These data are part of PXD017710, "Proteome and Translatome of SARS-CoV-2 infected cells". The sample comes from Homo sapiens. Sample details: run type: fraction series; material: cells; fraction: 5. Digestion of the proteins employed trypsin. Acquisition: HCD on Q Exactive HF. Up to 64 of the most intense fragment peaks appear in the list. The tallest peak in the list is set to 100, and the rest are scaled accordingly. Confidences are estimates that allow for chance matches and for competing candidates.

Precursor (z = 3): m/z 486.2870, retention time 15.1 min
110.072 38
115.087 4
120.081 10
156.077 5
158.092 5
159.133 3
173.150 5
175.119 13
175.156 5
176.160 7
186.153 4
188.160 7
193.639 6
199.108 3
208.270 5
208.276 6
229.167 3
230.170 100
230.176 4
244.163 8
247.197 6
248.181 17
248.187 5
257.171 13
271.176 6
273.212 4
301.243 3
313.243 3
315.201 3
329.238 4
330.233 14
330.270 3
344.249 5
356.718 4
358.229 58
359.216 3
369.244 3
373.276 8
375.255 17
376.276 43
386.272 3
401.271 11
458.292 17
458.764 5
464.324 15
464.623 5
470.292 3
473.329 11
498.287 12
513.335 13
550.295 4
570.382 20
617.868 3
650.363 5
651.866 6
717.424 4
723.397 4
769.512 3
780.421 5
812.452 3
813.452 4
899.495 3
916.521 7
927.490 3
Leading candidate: [+229.1629]-REPQGFHK[+229.1629]
Assignment confidence: 98%
Calculated mass: 1455.8352 Da | Error: +2.7 ppm | Bond coverage: 4 of 7 | Taxon: Homo sapiens | Neutral mass: 1455.839 Da | Residues the ladder does not order: E2-Q4, G5-F6
Matched peaks: 110.072 imm(H) | 120.081 imm(F) | 193.639 b1(2+) | 230.170 tag ion | 257.171 y2(2+) | 359.216 y4(2+) | 376.276 y1 | 386.272 b1 | 498.287 b2-NH3 | 513.335 y2 | 717.424 y4 | 723.397 b4-NH3 | 780.421 b5-NH3 | 927.490 b6-NH3